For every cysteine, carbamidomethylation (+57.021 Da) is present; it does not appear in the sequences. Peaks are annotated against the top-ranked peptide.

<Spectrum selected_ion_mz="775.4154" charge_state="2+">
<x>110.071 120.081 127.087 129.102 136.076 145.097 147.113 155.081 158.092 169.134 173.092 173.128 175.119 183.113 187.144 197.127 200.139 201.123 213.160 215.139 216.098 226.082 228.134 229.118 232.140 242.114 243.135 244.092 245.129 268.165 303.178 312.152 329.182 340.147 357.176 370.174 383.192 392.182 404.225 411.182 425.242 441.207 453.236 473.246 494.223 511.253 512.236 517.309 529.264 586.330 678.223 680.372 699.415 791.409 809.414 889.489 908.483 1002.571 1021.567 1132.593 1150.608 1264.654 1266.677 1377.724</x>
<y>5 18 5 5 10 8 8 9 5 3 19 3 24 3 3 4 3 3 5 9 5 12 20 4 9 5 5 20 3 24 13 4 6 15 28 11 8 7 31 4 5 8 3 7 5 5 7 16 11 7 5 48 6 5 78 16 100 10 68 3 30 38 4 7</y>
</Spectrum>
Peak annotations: 175.12 = y1 | 232.14 = y2 | 303.18 = y3 | 404.23 = y4 | 517.31 = y5 | 680.37 = y6 | 809.41 = y7 | 908.48 = y8 | 1021.57 = y9 | 1150.61 = y10 | 1264.65 = y11 | 1377.72 = y12 | 173.09 = b2 | 529.26 = b5 | 158.09 = y1-NH3 | 791.41 = y7-H2O | 1132.59 = y10-H2O | 155.08 = b2-H2O | 268.17 = b3-H2O | 383.19 = b4-NH3 | 511.25 = b5-H2O | 512.24 = b5-NH3 | 145.10 = a2 | 187.14 = internal-TL-CO | 197.13 = internal-TL-H2O | 200.14 = internal-LN-CO | 201.12 = internal-VE-CO | 213.16 = internal-LV | 215.14 = internal-TL | 216.10 = internal-NE-CO | 226.08 = internal-NE-H2O | 228.13 = internal-LN | 229.12 = internal-VE | 243.14 = internal-EL | 244.09 = internal-NE | 329.18 = internal-TLN | 357.18 = internal-LNE | 392.18 = internal-VEY | 136.08 = immonium Y
First choice: ATLNELVEYITAGR
Est. probability: 99%
Mods: none
Calculated mass: 1548.8148 Da
Error: +1.0 ppm
Bonds covered: 12 of 13
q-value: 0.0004
Protein match: Serine/threonine protein phosphatase 2A regulatory subunit (LOC118275692, A0A9R0EUB7)
Position in protein: 85-98
Taxon: Spodoptera frugiperda
Residues the ladder does not order: A1-T2

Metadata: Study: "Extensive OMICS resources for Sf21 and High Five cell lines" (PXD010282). Species in the dataset: Spodoptera frugiperda and Trichoplusia ni. Conditions of this sample: strain: Sf21; material: cells; extract: tryptic peptides, high pH reversed-phase prefractionated; method: MaxQuant Andromeda peak list, HCD FTMS. Digestion enzyme: trypsin. Peaks come from MaxQuant's processed lists, in which most multiply charged fragments are given as 1+.